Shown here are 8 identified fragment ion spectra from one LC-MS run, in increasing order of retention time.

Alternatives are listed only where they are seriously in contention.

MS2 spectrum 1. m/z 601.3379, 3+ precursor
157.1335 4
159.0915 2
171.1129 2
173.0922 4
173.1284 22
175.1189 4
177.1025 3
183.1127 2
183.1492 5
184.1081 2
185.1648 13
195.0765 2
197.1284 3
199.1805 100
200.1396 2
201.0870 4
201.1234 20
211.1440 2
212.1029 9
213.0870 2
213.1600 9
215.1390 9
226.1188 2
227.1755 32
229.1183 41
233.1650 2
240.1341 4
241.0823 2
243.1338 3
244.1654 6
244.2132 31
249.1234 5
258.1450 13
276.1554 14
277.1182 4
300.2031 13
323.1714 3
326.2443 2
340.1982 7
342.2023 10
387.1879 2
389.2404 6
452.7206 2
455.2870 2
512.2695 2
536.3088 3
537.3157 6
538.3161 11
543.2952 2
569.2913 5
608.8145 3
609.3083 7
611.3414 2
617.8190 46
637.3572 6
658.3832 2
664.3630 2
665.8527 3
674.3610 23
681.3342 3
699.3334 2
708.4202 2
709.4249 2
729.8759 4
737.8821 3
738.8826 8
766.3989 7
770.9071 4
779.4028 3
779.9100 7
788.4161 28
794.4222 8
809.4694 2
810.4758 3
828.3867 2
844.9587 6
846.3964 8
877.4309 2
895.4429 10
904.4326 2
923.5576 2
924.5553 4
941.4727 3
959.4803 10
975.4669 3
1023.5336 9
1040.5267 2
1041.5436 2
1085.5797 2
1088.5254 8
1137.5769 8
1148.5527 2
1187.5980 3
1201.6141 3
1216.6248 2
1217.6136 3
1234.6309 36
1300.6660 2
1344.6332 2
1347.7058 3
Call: LIVELPNKEETFIEK
Estimated probability: 99%
Not ruled out: none
Bonds covered: 13 of 14; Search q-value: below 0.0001
Assignments: int LP-CO = 183.15, int PN-CO = 184.11, int IV-CO = 185.16, a2 = 199.18, int VE-CO = 201.12, int LP = 211.14, int PN = 212.10, int IV = 213.16, int EL-CO = 215.14, b2 = 227.18, int VE = 229.12, int EL = 243.13, int TF = 249.12, y2-H2O = 258.15, y2 = 276.16, b3 = 326.24, int PNK = 340.20, int IVE = 342.20, int KEE = 387.19, y3 = 389.24, b4 = 455.29, y8²⁺ = 512.27, y4 = 536.31, y9²⁺ = 569.29, y10-H2O²⁺ = 608.81, y10-NH3²⁺ = 609.31, y10²⁺ = 617.82, y5 = 637.36, y11-NH3²⁺ = 665.85, y11²⁺ = 674.36, int PNKEET = 699.33, y12-H2O²⁺ = 729.88, y12²⁺ = 738.88, y6 = 766.40, y13-NH3²⁺ = 779.91, y13²⁺ = 788.42, y14²⁺ = 844.96, y7-H2O = 877.43, y7 = 895.44, y8 = 1023.53, y9 = 1137.58, y10-H2O = 1216.62, y10-NH3 = 1217.61, y10 = 1234.63, y11 = 1347.71

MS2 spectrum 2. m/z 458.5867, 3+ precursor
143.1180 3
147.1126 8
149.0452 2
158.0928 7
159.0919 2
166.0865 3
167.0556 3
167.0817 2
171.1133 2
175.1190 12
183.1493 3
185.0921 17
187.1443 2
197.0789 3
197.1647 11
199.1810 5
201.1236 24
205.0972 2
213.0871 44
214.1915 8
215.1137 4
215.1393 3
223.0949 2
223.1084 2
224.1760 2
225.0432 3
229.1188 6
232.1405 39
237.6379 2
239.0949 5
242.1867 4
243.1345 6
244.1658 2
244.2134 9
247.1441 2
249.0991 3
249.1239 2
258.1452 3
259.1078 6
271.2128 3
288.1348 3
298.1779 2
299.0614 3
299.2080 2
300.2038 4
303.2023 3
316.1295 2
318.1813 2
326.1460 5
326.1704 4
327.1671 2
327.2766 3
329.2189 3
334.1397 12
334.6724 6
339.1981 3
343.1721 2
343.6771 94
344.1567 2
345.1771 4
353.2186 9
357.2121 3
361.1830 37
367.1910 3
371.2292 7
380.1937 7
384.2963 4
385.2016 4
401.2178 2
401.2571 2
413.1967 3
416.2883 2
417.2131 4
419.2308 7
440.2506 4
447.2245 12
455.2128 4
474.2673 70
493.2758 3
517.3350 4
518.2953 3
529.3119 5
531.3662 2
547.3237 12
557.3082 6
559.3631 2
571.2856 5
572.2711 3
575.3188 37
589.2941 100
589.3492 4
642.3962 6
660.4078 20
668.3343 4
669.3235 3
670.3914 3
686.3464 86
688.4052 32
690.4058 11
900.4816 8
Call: KIEFGLPDIEGR
Estimated probability: 99%
Not ruled out: none
Bonds covered: 10 of 11; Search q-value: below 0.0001
Assignments: int GL-CO = 143.12, y1-NH3 = 158.09, int GL = 171.11, y1 = 175.12, int PD-CO = 185.09, int DI-CO = 201.12, int FG = 205.10, int PD = 213.09, a2 = 214.19, y2-NH3 = 215.11, int IE-CO = 215.14, b2-H2O = 224.18, int DI = 229.12, y2 = 232.14, y4²⁺ = 237.64, b2 = 242.19, int IE = 243.13, int EFG-H2O = 316.13, int FGL = 318.18, int LPD = 326.17, int EFG = 334.14, y6-H2O²⁺ = 334.67, y3-H2O = 343.17, y6²⁺ = 343.68, y3-NH3 = 344.16, b3-H2O = 353.22, y3 = 361.18, b3 = 371.23, int IEFG = 447.22, int PDIE = 455.21, y4 = 474.27, b4 = 518.30, a5 = 547.32, b5-H2O = 557.31, y5-H2O = 571.29, y5-NH3 = 572.27, b5 = 575.32, y5 = 589.29, a6 = 660.41, y6-H2O = 668.33, y6-NH3 = 669.32, b6-H2O = 670.39, y6 = 686.35, b6 = 688.41, b8 = 900.48

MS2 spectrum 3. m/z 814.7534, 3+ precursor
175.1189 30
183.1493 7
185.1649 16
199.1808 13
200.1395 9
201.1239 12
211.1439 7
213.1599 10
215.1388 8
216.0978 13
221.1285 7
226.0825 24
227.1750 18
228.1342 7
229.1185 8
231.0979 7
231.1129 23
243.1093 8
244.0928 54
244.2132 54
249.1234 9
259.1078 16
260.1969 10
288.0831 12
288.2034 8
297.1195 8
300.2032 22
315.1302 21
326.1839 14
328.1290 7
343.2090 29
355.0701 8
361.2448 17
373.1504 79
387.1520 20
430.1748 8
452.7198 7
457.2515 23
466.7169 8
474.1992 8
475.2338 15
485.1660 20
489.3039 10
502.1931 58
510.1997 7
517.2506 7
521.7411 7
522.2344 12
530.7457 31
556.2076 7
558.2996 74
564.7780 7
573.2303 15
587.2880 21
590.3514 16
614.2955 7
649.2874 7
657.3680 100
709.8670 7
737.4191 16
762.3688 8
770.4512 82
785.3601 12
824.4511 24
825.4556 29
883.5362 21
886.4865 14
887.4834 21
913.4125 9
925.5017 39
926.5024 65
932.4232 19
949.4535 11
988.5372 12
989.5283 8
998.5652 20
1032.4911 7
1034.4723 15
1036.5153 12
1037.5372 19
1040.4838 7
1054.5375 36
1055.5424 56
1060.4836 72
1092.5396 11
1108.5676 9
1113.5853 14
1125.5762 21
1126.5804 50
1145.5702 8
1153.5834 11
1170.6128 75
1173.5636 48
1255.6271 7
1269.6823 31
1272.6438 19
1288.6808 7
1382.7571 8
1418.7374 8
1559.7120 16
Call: FTVEHGNFQIVGDDLLVTNPAR
Estimated probability: 99%
Not ruled out: none
Bonds covered: 16 of 21; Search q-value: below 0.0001
Assignments: y1 = 175.12, int IV-CO = 185.16, int LL-CO = 199.18, int TV = 201.12, int IV = 213.16, int TN = 216.10, a2 = 221.13, int LL = 227.18, int VE = 229.12, b2-H2O = 231.11, b2 = 249.12, int GDD = 288.08, y3-NH3 = 326.18, y3 = 343.21, int VGDD = 387.15, y4 = 457.25, b8²⁺ = 466.72, b9-H2O²⁺ = 521.74, b9-NH3²⁺ = 522.23, b9²⁺ = 530.75, y5 = 558.30, b10²⁺ = 587.29, b5 = 614.30, y6 = 657.37, y7 = 770.45, b7 = 785.36, y8 = 883.54, b8 = 932.42, y9 = 998.57, a9 = 1032.49, b9 = 1060.48, y10 = 1113.59, a10 = 1145.57, y11-NH3 = 1153.58, y11 = 1170.61, b10 = 1173.56, y12 = 1269.68, b11 = 1272.64, y13 = 1382.76, b14 = 1559.71

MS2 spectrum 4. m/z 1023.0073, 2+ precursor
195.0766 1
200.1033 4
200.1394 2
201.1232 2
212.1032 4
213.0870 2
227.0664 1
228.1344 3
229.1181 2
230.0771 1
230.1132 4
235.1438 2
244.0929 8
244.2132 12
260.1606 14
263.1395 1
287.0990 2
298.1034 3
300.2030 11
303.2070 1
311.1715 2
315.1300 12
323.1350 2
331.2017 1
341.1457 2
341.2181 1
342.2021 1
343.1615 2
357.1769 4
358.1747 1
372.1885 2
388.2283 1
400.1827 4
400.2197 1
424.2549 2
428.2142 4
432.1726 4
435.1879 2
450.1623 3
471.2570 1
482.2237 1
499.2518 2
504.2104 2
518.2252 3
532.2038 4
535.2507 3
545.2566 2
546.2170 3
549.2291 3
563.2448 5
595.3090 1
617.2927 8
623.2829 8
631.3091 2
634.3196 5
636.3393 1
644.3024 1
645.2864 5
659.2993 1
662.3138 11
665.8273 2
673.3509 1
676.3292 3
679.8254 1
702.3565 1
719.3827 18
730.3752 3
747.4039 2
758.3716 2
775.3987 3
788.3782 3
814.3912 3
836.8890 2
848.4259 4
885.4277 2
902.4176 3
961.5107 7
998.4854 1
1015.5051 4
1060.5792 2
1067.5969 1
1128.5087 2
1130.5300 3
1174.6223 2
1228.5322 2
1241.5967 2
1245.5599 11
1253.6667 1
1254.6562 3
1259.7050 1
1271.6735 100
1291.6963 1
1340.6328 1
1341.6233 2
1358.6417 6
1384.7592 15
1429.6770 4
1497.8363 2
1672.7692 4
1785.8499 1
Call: STNELKDNIDDIAQDIIQ
Estimated probability: 99%
Not ruled out: none
Bonds covered: 12 of 17; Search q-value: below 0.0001
Assignments: y2 = 260.16, b4 = 432.17, b9-H2O²⁺ = 499.25, b5 = 545.26, b11²⁺ = 623.28, b6 = 673.35, b12²⁺ = 679.83, b7 = 788.38, b15²⁺ = 836.89, b8 = 902.42, b9-NH3 = 998.49, b9 = 1015.51, b10 = 1130.53, b11-NH3 = 1228.53, b11 = 1245.56, b12-H2O = 1340.63, b12-NH3 = 1341.62, b12 = 1358.64, b13 = 1429.68, b15 = 1672.77, b16 = 1785.85

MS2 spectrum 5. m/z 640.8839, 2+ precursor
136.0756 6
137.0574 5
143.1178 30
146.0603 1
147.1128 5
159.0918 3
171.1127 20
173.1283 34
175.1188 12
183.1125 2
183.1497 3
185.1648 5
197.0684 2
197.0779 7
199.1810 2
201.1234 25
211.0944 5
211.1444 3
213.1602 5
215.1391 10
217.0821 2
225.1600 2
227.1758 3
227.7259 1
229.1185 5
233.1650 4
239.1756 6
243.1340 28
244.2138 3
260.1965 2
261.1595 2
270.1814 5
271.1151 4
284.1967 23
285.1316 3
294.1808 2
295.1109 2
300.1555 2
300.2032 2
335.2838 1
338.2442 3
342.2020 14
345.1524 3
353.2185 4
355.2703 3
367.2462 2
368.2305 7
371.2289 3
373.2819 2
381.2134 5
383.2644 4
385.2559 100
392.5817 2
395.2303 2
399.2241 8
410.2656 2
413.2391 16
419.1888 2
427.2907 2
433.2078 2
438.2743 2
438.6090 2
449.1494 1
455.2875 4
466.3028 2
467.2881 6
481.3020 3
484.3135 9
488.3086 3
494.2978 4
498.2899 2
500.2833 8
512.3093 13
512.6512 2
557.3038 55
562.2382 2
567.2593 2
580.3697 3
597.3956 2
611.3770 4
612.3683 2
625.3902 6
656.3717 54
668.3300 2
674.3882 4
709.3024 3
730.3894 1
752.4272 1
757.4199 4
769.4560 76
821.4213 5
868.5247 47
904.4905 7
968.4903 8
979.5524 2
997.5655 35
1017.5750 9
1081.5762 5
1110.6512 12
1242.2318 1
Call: GILEVLVGDPLR
Estimated probability: 99%
Not ruled out: none
Bonds covered: 10 of 11; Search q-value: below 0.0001
Assignments: a2 = 143.12, b2 = 171.11, y1 = 175.12, int PL-CO = 183.15, int VL-CO = 185.16, int IL-CO = 199.18, int EV-CO = 201.12, int PL = 211.14, int VL = 213.16, int LE-CO = 215.14, int IL = 227.18, int EV = 229.12, int LE = 243.13, int LVG = 270.18, b3 = 284.20, int LEV = 342.20, y3-H2O = 367.25, y3-NH3 = 368.23, y3 = 385.26, b4-H2O = 395.23, b4 = 413.24, int ILEV = 455.29, a5 = 484.31, b5-H2O = 494.30, y4 = 500.28, b5 = 512.31, y5 = 557.30, a6 = 597.40, y11²⁺ = 612.37, b6 = 625.39, y6 = 656.37, y7-NH3 = 752.43, y7 = 769.46, y8 = 868.52, y9-H2O = 979.55, y9 = 997.57, y10 = 1110.65

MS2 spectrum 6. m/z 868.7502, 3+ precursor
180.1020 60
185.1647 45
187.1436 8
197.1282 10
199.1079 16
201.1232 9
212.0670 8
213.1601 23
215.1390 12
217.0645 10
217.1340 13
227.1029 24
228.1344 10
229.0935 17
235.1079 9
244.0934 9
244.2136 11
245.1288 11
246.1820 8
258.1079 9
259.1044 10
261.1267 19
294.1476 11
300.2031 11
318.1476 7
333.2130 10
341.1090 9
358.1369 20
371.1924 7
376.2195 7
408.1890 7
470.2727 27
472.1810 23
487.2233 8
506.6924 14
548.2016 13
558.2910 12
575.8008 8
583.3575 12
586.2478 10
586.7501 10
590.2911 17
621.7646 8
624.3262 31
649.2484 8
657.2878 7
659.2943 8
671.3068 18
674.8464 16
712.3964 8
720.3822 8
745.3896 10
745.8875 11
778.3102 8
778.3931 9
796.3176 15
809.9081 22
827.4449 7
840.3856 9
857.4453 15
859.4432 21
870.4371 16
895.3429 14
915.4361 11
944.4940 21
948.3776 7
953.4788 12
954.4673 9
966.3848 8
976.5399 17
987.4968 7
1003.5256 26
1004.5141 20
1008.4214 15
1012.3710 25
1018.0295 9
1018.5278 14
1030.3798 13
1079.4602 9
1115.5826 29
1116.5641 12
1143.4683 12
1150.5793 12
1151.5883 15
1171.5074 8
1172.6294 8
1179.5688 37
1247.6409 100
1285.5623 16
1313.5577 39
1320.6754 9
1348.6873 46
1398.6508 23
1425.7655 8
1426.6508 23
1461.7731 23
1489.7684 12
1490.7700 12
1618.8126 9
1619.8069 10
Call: LM(ox)GDDTFM(ox)SLITPFYQELHSVK
Estimated probability: 99%
Not ruled out: none
Bonds covered: 16 of 21; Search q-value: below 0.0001
Assignments: b2-CH4SO = 197.13, y2 = 246.18, b2 = 261.13, b3 = 318.15, y3 = 333.21, int QEL = 371.19, int PFY = 408.19, y4 = 470.27, b5 = 548.20, y9²⁺ = 575.80, y5 = 583.36, y10²⁺ = 624.33, b6 = 649.25, y11²⁺ = 674.85, y6 = 712.40, b7-H2O = 778.31, b7 = 796.32, b9-CH4SO = 966.38, y8 = 1003.53, b9-H2O = 1012.37, b9 = 1030.38, b10 = 1143.47, y9 = 1150.58, y9+i = 1151.59, b20-NH3²⁺ = 1171.51, y10 = 1247.64, y11 = 1348.69, y12 = 1461.77
Another precursor seems to contribute: VINNEFGIVEGLM(ox)TTIHATTATQK, charge 3, m/z 868.78; its peaks: b2 = 213.16, y3 = 376.22, y8 = 857.45, y11 = 1172.63, y14 = 1489.77, y15 = 1618.81

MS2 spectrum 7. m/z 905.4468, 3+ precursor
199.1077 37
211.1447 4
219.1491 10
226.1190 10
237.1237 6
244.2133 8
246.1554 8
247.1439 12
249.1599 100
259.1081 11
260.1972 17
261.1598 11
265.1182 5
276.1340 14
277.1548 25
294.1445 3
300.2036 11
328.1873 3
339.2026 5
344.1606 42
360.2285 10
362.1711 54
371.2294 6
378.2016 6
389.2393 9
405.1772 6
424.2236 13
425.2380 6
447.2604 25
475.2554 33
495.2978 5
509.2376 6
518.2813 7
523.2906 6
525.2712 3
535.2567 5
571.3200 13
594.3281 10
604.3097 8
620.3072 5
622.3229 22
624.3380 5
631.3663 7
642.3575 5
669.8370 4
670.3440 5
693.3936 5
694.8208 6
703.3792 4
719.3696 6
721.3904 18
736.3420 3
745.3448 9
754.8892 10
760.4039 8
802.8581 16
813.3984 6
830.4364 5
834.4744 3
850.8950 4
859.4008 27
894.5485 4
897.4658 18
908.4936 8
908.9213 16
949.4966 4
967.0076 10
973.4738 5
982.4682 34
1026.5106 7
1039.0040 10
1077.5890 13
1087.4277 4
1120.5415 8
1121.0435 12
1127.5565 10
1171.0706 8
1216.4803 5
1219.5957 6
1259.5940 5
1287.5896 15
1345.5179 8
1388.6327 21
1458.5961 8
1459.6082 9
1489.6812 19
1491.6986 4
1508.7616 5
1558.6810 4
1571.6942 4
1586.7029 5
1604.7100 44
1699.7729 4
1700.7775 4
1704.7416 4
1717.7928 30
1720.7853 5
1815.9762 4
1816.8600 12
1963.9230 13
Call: YIPTYIFVIDTTC(cam)TEHELEELK
Estimated probability: 99%
Not ruled out: none
Bonds covered: 19 of 21; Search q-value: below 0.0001
Assignments: int PT = 199.11, int IP = 211.14, int FV-CO = 219.15, int TY-CO = 237.12, int FV = 247.14, a2 = 249.16, y2 = 260.20, int IF = 261.16, int TY = 265.12, b2 = 277.15, int VID = 328.19, int PTY-H2O = 344.16, int IFV = 360.23, int PTY = 362.17, y3-H2O = 371.23, int TYI = 378.20, y3 = 389.24, int YIF = 424.22, a4 = 447.26, b4 = 475.26, int EHEL = 509.24, y4 = 518.28, int YIFV = 523.29, int TYIF = 525.27, b5-H2O = 620.31, int PTYIF = 622.32, y5 = 631.37, y11²⁺ = 694.82, int PTYIFV = 721.39, y12-H2O²⁺ = 736.34, y12²⁺ = 745.34, y6 = 760.40, y13²⁺ = 802.86, y20³⁺ = 813.40, y14-NH3²⁺ = 850.90, y14²⁺ = 859.40, y7 = 897.47, y16²⁺ = 982.47, y8 = 1026.51, y17²⁺ = 1039.00, y18²⁺ = 1120.54, y18²⁺+i = 1121.04, y9 = 1127.56, y19²⁺ = 1171.07, y20²⁺ = 1219.60, y10 = 1287.59, y11 = 1388.63, y12 = 1489.68, y13-H2O = 1586.70, y13 = 1604.71, y14-H2O = 1699.77, y14-NH3 = 1700.78, y14 = 1717.79, y15 = 1816.86, y16 = 1963.92

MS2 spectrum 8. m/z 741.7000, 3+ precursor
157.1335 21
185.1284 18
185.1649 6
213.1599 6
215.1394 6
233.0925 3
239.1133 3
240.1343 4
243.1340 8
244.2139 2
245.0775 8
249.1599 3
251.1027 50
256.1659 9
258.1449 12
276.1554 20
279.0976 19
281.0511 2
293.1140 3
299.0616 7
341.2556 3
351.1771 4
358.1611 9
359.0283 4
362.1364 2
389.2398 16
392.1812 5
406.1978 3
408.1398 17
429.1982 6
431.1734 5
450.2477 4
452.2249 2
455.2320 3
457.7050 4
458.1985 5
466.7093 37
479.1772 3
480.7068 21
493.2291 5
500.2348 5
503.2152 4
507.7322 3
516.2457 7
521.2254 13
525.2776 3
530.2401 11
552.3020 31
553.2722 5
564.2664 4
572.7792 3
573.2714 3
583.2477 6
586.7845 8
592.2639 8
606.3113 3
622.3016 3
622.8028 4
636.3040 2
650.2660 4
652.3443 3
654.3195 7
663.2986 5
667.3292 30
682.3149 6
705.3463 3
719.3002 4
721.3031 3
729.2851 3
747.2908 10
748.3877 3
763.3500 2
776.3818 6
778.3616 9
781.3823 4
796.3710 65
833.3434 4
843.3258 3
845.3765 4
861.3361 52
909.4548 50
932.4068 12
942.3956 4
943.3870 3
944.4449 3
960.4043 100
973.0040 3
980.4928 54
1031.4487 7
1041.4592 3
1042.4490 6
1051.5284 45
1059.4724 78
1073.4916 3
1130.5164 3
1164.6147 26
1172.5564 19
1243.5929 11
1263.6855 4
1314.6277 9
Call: DYETTHNVVLAAIEDYLEK
Estimated probability: 99%
Not ruled out: none
Bonds covered: 14 of 18; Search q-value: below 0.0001
Assignments: int LA-CO = 157.13, int LA = 185.13, int VL-CO = 185.16, int VL = 213.16, int IE-CO = 215.14, int TH = 239.11, int IE = 243.13, int ED = 245.08, a2 = 251.10, int LAA = 256.17, y2-H2O = 258.14, y2 = 276.16, b2 = 279.10, int YE = 293.11, int HNV = 351.18, int IED = 358.16, y3 = 389.24, int DYL = 392.18, int YLE = 406.20, b3 = 408.14, int AIED = 429.20, b7²⁺ = 431.17, int HNVV = 450.25, int THNV = 452.22, y7²⁺ = 455.23, b8²⁺ = 480.71, int IEDY = 521.23, b9²⁺ = 530.24, y4 = 552.30, b10²⁺ = 586.78, b11²⁺ = 622.30, y5 = 667.33, a6 = 719.30, b6-H2O = 729.29, b6 = 747.29, y6-H2O = 778.36, y6 = 796.37, a7 = 833.34, b7-H2O = 843.33, b7 = 861.34, y7 = 909.45, a8 = 932.41, b8-H2O = 942.40, b8-NH3 = 943.39, b8 = 960.40, y17²⁺ = 973.00, y8 = 980.49, b9-H2O = 1041.46, b9-NH3 = 1042.45, y9 = 1051.53, b9 = 1059.47, y10 = 1164.61, b10 = 1172.56, b11 = 1243.59, y11 = 1263.69, b12 = 1314.63

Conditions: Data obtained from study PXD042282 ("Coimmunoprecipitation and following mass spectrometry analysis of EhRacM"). Derived from Entamoeba histolytica HM-1:IMSS. Experimental condition: strain: HM-1:IMSS; material: trophozoites; genotype: HA-EhRacM overexpression; treatment: DSP crosslinking; medium: BIS medium; extract: anti-HA co-immunoprecipitation eluate. The peptides come from proteins digested with trypsin. Measured on Orbitrap Fusion Lumos.